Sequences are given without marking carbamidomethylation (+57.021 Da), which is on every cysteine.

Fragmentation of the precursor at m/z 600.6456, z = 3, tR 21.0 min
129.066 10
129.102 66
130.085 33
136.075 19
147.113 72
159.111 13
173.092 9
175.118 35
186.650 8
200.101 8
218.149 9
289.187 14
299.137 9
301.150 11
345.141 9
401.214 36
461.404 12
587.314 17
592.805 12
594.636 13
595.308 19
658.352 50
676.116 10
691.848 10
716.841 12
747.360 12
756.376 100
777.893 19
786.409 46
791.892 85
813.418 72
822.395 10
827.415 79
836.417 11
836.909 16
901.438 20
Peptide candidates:
  RPQETSISREPTEAAK	probable
PTMs: none | Elemental formula: C74H126N24O28 | Backbone bonds with an ion: 5 of 15 | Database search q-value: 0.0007 | From protein: SGS domain-containing protein (TGGT1_305820, A0A125YLY4) | Residues: 8-23 | Neutral mass: 1798.915 Da | Order taken from the database: R1-E10, P11-T12
Peak labels: 756.376 [b13^2], 791.892 [b14^2], 827.415 [b15^2], 813.418 [y15-H2O^2], 147.113 [y1], 129.102 [y1-H2O], 130.085 [y1-NH3], 289.187 [y3], 594.636 [precursor-H2O^3], 592.805 [b10^2], 747.360 [b13-H2O^2], 691.848 [b12^2], 218.149 [y2]

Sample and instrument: Derived from Toxoplasma gondii GT1. Enzymatic digestion was performed using trypsin. Spectra from Q Exactive Plus.